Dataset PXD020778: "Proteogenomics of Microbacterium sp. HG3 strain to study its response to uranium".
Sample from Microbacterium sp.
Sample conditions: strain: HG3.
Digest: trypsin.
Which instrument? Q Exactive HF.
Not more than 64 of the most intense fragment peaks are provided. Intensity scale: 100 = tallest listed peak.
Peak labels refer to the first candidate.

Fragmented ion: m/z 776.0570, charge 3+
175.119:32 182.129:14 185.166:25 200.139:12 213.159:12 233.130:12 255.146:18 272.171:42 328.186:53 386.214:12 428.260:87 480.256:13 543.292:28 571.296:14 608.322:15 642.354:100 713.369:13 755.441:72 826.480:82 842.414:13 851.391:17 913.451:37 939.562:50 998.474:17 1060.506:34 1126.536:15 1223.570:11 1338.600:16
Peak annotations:
y1 175.12
y2 272.17
y4 428.26
y5 543.29
y6 642.35
y7 755.44
y8 826.48
y9 939.56
b4 480.26
b5 608.32
b7 851.39
b8 998.47
b10 1126.54
y2-NH3 255.15
Peptide call: HTQLQENFGANM[Oxidation]LAIVDGVPR
Reliability: high, 99%
Molecular formula: C100H160N30O32S; Calculated monoisotopic mass: 2325.1536 Da; Precursor mass error: -1.9 ppm; Explained intensity: 68%; Bonds covered: 13 of 20; Precursor neutral mass: 2325.149 Da
Another precursor seems to contribute: VLDYFAEAAANGPGR (2+), giving b2 213.16, b3 328.19, y4 386.21, y6 571.30, y8 713.37, y9 842.41, y10 913.45, y13 1338.60